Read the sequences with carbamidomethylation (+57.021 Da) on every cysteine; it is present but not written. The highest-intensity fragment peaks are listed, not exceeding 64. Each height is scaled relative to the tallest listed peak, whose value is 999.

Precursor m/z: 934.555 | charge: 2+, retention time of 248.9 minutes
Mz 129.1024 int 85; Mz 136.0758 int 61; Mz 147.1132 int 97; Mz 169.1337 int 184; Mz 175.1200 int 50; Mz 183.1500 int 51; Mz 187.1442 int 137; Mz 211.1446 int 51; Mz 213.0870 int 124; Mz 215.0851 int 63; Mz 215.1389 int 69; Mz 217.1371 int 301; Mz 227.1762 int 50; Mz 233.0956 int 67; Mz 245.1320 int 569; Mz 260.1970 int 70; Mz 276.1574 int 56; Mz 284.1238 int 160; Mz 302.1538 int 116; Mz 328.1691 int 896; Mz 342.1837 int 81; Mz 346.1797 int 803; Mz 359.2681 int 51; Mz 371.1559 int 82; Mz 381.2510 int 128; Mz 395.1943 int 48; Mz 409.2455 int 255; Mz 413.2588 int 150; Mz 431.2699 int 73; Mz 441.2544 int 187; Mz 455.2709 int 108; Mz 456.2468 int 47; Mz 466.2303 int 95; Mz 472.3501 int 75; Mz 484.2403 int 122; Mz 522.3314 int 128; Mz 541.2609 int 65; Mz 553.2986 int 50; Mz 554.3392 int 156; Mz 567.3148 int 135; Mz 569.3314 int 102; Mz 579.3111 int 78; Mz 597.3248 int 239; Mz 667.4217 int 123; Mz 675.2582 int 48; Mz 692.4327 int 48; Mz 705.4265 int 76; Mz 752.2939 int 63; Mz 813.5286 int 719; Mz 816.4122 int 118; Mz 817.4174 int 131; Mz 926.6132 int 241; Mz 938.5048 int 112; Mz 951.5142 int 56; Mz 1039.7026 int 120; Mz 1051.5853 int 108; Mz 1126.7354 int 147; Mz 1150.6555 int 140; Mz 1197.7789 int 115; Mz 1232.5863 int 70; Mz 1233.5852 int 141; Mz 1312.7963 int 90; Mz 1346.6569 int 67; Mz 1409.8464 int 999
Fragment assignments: 147.11 [y1] | 260.20 [y2] | 359.27 [y3] | 472.35 [y4] | 813.53 [y7] | 926.61 [y8] | 1039.70 [y9] | 1126.74 [y10] | 1197.78 [y11] | 1312.80 [y12] | 1409.85 [y13] | 705.43 [y13++] | 245.13 [b2] | 346.18 [b3] | 129.10 [y1-H2O] | 328.17 [b3-H2O] | 441.25 [b4-H2O] | 217.14 [a2] | 183.15 [int. LP-CO] | 187.14 [int. TL-CO] | 211.14 [int. LP] | 213.09 [int. PD] | 215.09 [int. MT-H2O] | 215.14 [int. TL] | 227.18 [int. LL] | 233.10 [int. MT] | 284.12 [int. PDA] | 342.18 [int. LPM] | 371.16 [int. PDAS] | 455.27 [int. LLPM] | 484.24 [int. PDASL] | 554.34 [int. PMLLV] | 597.32 [int. PDASLL] | 667.42 [int. PMLLVL]
Sequences that fit:
1. LMTLPDASLLPMLLVLK, 99%
Modifications: none
Calculated mass: 1867.0927 Da
Intensity explained: 71%
Cleavages seen: 13 of 16
Protein match: Toll-like receptor 2 (TLR2, O60603)
Position in protein: 489-505
Neutral mass: 1867.095 Da

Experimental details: The specimen is from Homo sapiens. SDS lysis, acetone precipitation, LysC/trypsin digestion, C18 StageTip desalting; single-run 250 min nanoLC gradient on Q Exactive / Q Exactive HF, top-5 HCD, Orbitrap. Sample conditions: material: high-grade serous ovarian tumour tissue; clinical group: high-grade serous ovarian cancer. Proteins were subjected to digestion with trypsin. Fragmentation by HCD.